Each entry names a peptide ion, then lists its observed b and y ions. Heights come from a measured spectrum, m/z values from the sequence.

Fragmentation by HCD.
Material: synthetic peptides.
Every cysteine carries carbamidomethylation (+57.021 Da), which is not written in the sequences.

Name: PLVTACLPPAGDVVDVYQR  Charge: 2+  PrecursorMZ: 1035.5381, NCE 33
175.119	2	y1
211.144	22	b2
303.178	1	y2
310.213	14	b3
411.260	7	b4
466.241	4	y3
482.297	7	b5
565.309	16	y4
609.809	2	y11++
642.328	11	b6
658.336	18	y12++
680.336	2	y5
755.412	5	b7
779.405	2	y6
852.465	1	b8
878.473	10	y7
993.500	1	y8
1050.521	4	y9
1121.559	4	y10
1218.611	13	y11
1315.664	100	y12
1428.748	9	y13
1588.779	6	y14
1659.816	2	y15
1760.864	2	y16

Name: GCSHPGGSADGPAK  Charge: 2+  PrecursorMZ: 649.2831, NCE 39
147.113	42	y1
218.059	12	b2
218.150	15	y2
305.091	4	b3
315.203	33	y3
372.224	100	y4
442.150	32	b4
487.251	20	y5
492.185	4	b11++
558.288	5	y6
702.342	6	y8
740.278	4	b8
759.363	17	y9
811.315	6	b9
856.416	89	y10
926.342	11	b10
983.364	18	b11

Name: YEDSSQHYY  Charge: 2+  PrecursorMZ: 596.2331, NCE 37
182.081	12	y1
293.113	65	b2
345.145	36	y2
349.151	1	y5++
408.140	17	b3
482.203	100	y3
495.172	3	b4
582.204	1	b5
610.262	5	y4
697.294	10	y5
710.263	1	b6
784.326	14	y6
847.322	12	b7
899.353	25	y7
1010.385	7	b8
1028.396	10	y8

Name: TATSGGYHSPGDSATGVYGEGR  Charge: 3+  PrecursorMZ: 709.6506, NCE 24
173.092	69	b2
175.119	9	y1
232.140	12	y2
274.140	16	b3
291.138	6	y5++
340.672	5	y6++
361.172	9	b4
361.183	9	y3
418.204	50	y4
419.706	15	y8++
566.239	4	b12++
581.268	100	y5
609.755	14	b13++
633.291	12	y13++
638.278	5	b7
680.336	24	y6
695.797	21	b15++
724.308	18	b16++
737.358	78	y7
745.337	6	y15++
773.842	12	b17++
838.405	57	y8
855.374	10	b18++
855.379	10	y17++
862.369	6	b9
883.884	25	b19++
883.890	25	y18++
909.442	9	y9
927.406	34	y19++
977.930	49	y20++
996.474	9	y10
1131.470	6	b12
1265.576	6	y13
1289.539	8	b14

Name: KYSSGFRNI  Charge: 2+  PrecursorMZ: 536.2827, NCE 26
132.102	1	y1
246.145	1	y2
292.166	18	b2
379.198	4	b3
402.246	2	y3
413.714	2	b7++
466.230	1	b4
470.735	6	b8++
472.235	2	y8++
523.251	1	b5
549.314	3	y4
606.336	10	y5
670.320	1	b6
693.368	16	y6
780.400	100	y7
826.421	1	b7
943.463	82	y8

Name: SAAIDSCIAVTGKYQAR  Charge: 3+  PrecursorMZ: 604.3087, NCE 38
159.076	88	b2
175.119	15	y1
230.114	48	b3
246.156	4	y2
333.190	1	y5++
361.701	1	y6++
374.215	7	y3
412.225	5	y7++
461.759	2	y8++
497.277	7	y9++
537.278	19	y4
553.819	4	y10++
633.835	2	y11++
665.373	6	y5
677.351	6	y12++
722.394	40	y6
734.864	6	y13++
823.442	81	y7
922.510	55	y8
993.548	100	y9
1106.632	26	y10
1266.662	6	y11
1353.694	4	y12
1468.721	4	y13

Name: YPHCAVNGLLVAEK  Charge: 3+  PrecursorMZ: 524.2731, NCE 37
147.113	57	y1
261.123	4	b2
276.155	33	y2
279.610	7	b4++
347.193	100	y3
398.182	15	b3
446.261	83	y4
450.195	4	b8++
558.213	19	b4
559.345	89	y5
629.250	34	b5
672.429	12	y6
728.318	16	b6
729.451	20	y7
843.493	16	y8
899.383	36	b8
1012.467	6	b9

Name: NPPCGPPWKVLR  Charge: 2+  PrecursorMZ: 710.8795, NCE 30
175.119	14	y1
212.103	14	b2
288.203	2	y2
309.156	2	b3
469.186	3	b4
526.208	2	b5
556.805	3	y9++
605.332	57	y10++
653.858	100	y11++
895.551	9	y7
952.573	15	y8
1112.603	10	y9
1209.656	49	y10

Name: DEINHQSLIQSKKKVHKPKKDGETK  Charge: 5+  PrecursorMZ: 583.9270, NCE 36
147.113	20	y1
245.077	100	b2
248.160	60	y2
305.135	1	b5++
339.177	3	y6++
358.161	4	b3
369.164	1	b6++
389.888	2	y10+++
412.680	4	b7++
422.910	1	y11+++
434.225	19	y4
451.751	46	y8++
465.609	1	y12+++
469.222	1	b8++
472.204	1	b4
508.307	3	y13+++
515.798	12	y9++
549.251	12	y5
551.005	4	y14+++
580.016	22	y15+++
584.328	18	y10++
609.263	4	b5
622.702	22	y16+++
629.346	1	b16+++
633.862	7	y11++
660.397	42	y17+++
677.346	10	y6
697.909	11	y12++
698.092	9	y18+++
727.102	19	y19+++
737.321	3	b6
761.957	13	y13++
769.788	12	y20+++
805.441	6	y7
815.475	8	y21+++
824.353	8	b7
826.004	3	y14++
853.489	3	y22+++
869.520	9	y15++
902.494	27	y8
933.550	4	y16++
937.437	4	b8
990.092	2	y17++
1030.589	3	y9
1050.521	2	b9
1167.648	1	y10

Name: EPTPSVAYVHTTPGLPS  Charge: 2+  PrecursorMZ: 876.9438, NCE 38
203.103	100	y2
227.103	5	b2
316.187	2	y3
328.150	3	b3
405.211	1	y8++
470.261	7	y5
571.309	3	y6
611.304	2	b6
672.356	1	y7
682.341	1	b7
809.415	3	y8
845.404	1	b8
908.484	1	y9
944.472	1	b9
1081.531	1	b10
1142.584	1	y11
1182.579	1	b11
1425.737	1	y14

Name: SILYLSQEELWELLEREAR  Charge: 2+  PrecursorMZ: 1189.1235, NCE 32
175.119	33	y1
201.123	51	b2
246.156	58	y2
314.207	100	b3
375.199	18	y3
477.271	40	b4
531.300	36	y4
590.355	10	b5
657.862	31	y10++
660.342	8	y5
677.387	8	b6
722.383	46	y11++
786.904	9	y12++
850.934	8	y13++
886.510	36	y7
894.450	22	y14++
950.992	30	y15++
1032.523	33	y16++
1063.531	13	b9
1089.066	36	y17++
1176.615	10	b10
1201.632	20	y9
1314.716	19	y10
1443.759	9	y11
1572.802	9	y12
1787.892	17	y14
1900.976	9	y15